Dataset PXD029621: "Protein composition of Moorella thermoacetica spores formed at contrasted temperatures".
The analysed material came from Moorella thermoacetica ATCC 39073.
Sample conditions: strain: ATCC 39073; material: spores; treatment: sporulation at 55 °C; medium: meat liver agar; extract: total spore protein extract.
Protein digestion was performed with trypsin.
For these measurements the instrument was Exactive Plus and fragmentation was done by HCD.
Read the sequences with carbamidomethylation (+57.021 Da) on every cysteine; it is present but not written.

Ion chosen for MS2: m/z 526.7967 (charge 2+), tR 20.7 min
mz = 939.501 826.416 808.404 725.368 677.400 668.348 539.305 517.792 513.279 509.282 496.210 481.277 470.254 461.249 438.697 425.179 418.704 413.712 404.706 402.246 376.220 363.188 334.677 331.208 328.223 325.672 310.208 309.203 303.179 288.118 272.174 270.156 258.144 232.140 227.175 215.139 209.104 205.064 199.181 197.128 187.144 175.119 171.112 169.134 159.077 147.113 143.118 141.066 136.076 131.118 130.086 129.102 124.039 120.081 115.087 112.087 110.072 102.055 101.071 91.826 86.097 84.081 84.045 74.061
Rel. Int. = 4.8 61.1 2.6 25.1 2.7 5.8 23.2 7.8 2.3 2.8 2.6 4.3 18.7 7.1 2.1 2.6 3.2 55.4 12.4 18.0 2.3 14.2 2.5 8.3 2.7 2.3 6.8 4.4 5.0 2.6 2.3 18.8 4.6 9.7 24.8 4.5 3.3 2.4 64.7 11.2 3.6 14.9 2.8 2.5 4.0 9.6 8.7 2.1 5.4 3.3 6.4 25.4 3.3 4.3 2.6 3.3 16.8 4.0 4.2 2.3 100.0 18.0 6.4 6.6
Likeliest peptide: LLTGEHAVGR
Confidence in the match: 0.99
Intensity explained: 81%
Residues whose order the peaks leave open: none
Fragment matches: 74.061 = immonium T, 84.045 = immonium E-H2O, 86.097 = immonium L/I, 102.055 = immonium E, 110.072 = immonium H, 112.087 = immonium R-NH3, 141.066 = internal TG-H2O, 143.118 = internal AV-CO, 159.077 = internal TG, 171.112 = internal AV, 175.119 = y1, 187.144 = internal LT-CO, 197.128 = internal LT-H2O, 199.181 = a2, 209.104 = internal HA, 215.139 = internal LT, 227.175 = b2, 232.140 = y2, 270.156 = y5(2+), 288.118 = internal TGE, 325.672 = y6-H2O(2+), 328.223 = b3, 331.208 = y3, 334.677 = y6(2+), 363.188 = y7(2+), 402.246 = y4, 404.706 = y8-H2O(2+), 413.712 = y8(2+), 425.179 = internal TGEH, 461.249 = y9-H2O(2+), 470.254 = y9(2+), 517.792 = p-H2O(2+), 539.305 = y5, 668.348 = y6, 725.368 = y7, 808.404 = y8-H2O, 826.416 = y8, 939.501 = y9